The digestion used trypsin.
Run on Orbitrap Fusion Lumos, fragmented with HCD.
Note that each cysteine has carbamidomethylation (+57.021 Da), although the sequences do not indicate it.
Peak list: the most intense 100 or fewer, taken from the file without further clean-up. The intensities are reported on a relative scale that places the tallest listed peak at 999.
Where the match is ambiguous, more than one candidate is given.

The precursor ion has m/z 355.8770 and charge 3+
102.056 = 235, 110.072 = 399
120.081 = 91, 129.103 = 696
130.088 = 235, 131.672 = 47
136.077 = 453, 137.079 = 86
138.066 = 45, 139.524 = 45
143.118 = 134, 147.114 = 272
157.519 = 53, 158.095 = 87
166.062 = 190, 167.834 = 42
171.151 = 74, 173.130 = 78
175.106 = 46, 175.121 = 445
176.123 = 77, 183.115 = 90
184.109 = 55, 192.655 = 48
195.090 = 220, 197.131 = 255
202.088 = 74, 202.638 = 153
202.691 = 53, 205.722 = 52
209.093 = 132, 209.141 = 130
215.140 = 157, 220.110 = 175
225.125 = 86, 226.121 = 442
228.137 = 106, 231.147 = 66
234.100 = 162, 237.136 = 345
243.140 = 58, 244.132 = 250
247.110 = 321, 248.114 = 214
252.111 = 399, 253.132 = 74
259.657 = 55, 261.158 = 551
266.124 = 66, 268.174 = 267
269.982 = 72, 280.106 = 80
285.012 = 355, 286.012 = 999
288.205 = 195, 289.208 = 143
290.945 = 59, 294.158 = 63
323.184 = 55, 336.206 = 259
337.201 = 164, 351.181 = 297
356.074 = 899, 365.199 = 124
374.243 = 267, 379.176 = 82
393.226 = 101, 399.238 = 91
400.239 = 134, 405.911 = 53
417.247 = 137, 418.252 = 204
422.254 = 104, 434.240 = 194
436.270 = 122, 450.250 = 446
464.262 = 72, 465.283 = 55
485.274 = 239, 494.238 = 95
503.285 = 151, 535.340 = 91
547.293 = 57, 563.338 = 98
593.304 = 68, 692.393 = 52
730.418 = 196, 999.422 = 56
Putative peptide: VVHGGIELNK
P(correct): 99%
Modified residues: none
Calculated mass: 1064.5978 Da
Precursor mass error: +10.6 ppm
Bonds covered: 8 of 9
Marked peaks: immonium E 102.056, immonium H 110.072, y1-18 129.103, y1-17 130.088, y1 147.114, a2 171.151, int GGI 228.137, y4-18^2+ 243.140, y2-17 244.132, int HGG 252.111, y2 261.158, int VHG 294.158, b3 336.206, y6^2+ 337.201, int VHGG 351.181, int HGGI 365.199, y3 374.243, b4 393.226, a5 422.254, y8^2+ 434.240, b5 450.250, y4-18 485.274, y4 503.285, a6 535.340, b6 563.338, y7 730.418